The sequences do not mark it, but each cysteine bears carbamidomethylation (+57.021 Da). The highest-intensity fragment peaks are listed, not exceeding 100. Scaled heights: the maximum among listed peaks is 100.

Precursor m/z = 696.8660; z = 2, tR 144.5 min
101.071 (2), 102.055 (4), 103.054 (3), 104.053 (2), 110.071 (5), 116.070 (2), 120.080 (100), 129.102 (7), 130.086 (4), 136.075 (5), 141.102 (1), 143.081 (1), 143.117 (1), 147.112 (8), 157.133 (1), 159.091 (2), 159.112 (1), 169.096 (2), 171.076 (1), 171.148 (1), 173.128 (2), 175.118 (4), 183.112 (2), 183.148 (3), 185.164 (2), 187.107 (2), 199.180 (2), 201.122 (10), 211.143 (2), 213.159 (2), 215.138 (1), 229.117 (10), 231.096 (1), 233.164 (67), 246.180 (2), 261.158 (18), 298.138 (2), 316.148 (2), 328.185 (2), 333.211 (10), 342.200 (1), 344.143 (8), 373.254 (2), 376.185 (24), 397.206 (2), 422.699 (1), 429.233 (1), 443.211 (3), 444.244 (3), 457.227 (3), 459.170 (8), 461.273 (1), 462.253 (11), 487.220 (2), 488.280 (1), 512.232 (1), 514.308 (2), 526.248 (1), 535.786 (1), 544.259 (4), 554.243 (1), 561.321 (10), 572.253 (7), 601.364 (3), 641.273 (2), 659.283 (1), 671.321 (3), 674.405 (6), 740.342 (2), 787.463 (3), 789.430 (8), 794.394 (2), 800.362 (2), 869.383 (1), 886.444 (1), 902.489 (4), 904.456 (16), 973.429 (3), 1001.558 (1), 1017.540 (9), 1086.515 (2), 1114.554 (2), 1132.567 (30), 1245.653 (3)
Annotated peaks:
147.112,y(1) +K
246.180,y(2) +V
333.211,y(3) +S
462.253,y(4) +E
561.321,y(5) +V
674.405,y(6) +I
789.430,y(7) +D
904.456,y(8) +D
1017.540,y(9) +L
1132.567,y(10) +D
1245.653,y(11) +L
261.158,b(2) +FL
376.185,b(3) +D
129.102,y(1)-H2O
130.086,y(1)-NH3
444.244,y(4)-H2O
886.444,y(8)-H2O
1114.554,y(10)-H2O
233.164,a(2)
159.112,internal SV-CO
169.096,internal SV-H2O
185.164,internal IV-CO
187.107,internal SV
201.122,internal LD-CO
213.159,internal IV
229.117,internal LD
298.138,internal VES-H2O
316.148,internal VES
328.185,internal DIV
342.200,internal LDL
344.143,internal DLD
429.233,internal IVES
443.211,internal DDIV
457.227,internal LDLD
459.170,internal DLDD
102.055,imm(E)
120.080,imm(F)
Peptide matches:
1. FLDLDDIVESVK (99%)
Modified residues: none; Molecular formula: C63H101N13O22; Observed mass: 1391.717 Da; Order not fixed by the main ion series: none

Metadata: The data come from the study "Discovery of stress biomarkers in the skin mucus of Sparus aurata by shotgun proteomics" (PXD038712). Taxonomy: Sparus aurata. Experimental condition: material: skin mucus; treatment: repeated net-handling. The peptides result from digestion with trypsin. The data come from Q Exactive.